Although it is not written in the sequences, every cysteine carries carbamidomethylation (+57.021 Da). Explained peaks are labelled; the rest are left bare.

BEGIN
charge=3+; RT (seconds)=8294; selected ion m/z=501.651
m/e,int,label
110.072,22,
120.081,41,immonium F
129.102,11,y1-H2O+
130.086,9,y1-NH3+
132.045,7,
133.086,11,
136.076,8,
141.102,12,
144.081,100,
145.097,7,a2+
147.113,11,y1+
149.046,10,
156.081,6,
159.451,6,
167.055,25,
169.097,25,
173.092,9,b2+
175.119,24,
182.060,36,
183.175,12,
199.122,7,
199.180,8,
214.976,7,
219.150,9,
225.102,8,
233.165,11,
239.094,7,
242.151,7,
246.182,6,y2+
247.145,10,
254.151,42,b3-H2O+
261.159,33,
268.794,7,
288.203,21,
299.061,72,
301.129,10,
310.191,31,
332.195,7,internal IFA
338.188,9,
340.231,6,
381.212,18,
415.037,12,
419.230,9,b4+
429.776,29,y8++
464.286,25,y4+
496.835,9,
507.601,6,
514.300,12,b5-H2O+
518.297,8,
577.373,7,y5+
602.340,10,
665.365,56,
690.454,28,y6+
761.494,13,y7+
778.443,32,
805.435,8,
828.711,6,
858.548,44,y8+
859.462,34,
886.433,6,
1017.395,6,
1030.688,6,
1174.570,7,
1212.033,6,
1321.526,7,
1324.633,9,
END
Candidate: ATVFLLPALIFAVK (almost certain, 99%)
Elemental formula: C76H123N15O16
Bonds covered: 9 of 13
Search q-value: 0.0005
Precursor neutral mass: 1501.931 Da
Residues whose order the peaks leave open: A1-T2, V3-F4, F11-A12

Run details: The origin of the sample is Homo sapiens. The digesting enzyme was trypsin. Tandem mass spectra were obtained on Q Exactive Plus by means of HCD fragmentation.